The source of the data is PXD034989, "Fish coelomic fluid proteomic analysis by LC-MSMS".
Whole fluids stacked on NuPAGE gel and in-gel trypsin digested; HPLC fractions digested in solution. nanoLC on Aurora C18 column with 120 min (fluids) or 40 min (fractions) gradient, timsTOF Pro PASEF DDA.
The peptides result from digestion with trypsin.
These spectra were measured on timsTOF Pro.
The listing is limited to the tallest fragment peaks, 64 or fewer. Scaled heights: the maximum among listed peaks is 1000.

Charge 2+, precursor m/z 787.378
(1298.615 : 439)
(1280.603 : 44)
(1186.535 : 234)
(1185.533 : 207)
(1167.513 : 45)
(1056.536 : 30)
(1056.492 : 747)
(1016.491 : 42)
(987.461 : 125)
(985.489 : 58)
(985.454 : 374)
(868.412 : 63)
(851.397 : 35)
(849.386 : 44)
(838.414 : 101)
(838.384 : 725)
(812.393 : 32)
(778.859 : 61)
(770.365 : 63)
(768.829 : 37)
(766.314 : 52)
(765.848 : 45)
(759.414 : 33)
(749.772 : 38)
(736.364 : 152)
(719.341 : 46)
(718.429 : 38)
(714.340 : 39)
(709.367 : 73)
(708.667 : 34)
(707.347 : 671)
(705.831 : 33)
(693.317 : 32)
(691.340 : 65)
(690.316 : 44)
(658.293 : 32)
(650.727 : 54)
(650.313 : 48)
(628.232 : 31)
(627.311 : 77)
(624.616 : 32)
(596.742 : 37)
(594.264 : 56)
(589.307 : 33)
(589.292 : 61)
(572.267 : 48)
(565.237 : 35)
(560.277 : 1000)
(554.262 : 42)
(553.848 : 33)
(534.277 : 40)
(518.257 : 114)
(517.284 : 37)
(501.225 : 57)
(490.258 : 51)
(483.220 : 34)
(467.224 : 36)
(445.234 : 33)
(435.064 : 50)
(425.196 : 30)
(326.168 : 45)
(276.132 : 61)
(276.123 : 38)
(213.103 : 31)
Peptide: FQLEAFMFPGGSSR
Posterior probability: 0.99
Molecular formula: C72H104N18O20S
Matched intensity: 71%
Backbone bonds with an ion: 7 of 13
Precursor neutral mass: 1572.741 Da
Order not fixed by the main ion series: F1-Q2, P9-R14
Fragment matches:
(1298.615 : 439) <y12+>
(1280.603 : 44) <y12-H2O+>
(1186.535 : 234) <y11+ isotope>
(1185.533 : 207) <y11+>
(1167.513 : 45) <y11-H2O+>
(1056.536 : 30) <n/a>
(1056.492 : 747) <y10+>
(1016.491 : 42) <n/a>
(987.461 : 125) <n/a>
(985.489 : 58) <n/a>
(985.454 : 374) <y9+>
(868.412 : 63) <n/a>
(851.397 : 35) <n/a>
(849.386 : 44) <b7-H2O+>
(838.414 : 101) <n/a>
(838.384 : 725) <y8+>
(812.393 : 32) <n/a>
(778.859 : 61) <p-NH3++>
(770.365 : 63) <n/a>
(768.829 : 37) <n/a>
(766.314 : 52) <n/a>
(765.848 : 45) <n/a>
(759.414 : 33) <n/a>
(749.772 : 38) <n/a>
(736.364 : 152) <b6+>
(719.341 : 46) <b6-NH3+>
(718.429 : 38) <n/a>
(714.340 : 39) <n/a>
(709.367 : 73) <n/a>
(708.667 : 34) <n/a>
(707.347 : 671) <y7+>
(705.831 : 33) <n/a>
(693.317 : 32) <n/a>
(691.340 : 65) <n/a>
(690.316 : 44) <y7-NH3+>
(658.293 : 32) <n/a>
(650.727 : 54) <n/a>
(650.313 : 48) <n/a>
(628.232 : 31) <n/a>
(627.311 : 77) <n/a>
(624.616 : 32) <n/a>
(596.742 : 37) <n/a>
(594.264 : 56) <n/a>
(589.307 : 33) <n/a>
(589.292 : 61) <b5+>
(572.267 : 48) <b5-NH3+>
(565.237 : 35) <n/a>
(560.277 : 1000) <y6+>
(554.262 : 42) <n/a>
(553.848 : 33) <n/a>
(534.277 : 40) <n/a>
(518.257 : 114) <b4+>
(517.284 : 37) <n/a>
(501.225 : 57) <n/a>
(490.258 : 51) <n/a>
(483.220 : 34) <n/a>
(467.224 : 36) <n/a>
(445.234 : 33) <n/a>
(435.064 : 50) <n/a>
(425.196 : 30) <n/a>
(326.168 : 45) <n/a>
(276.132 : 61) <b2+>
(276.123 : 38) <n/a>
(213.103 : 31) <n/a>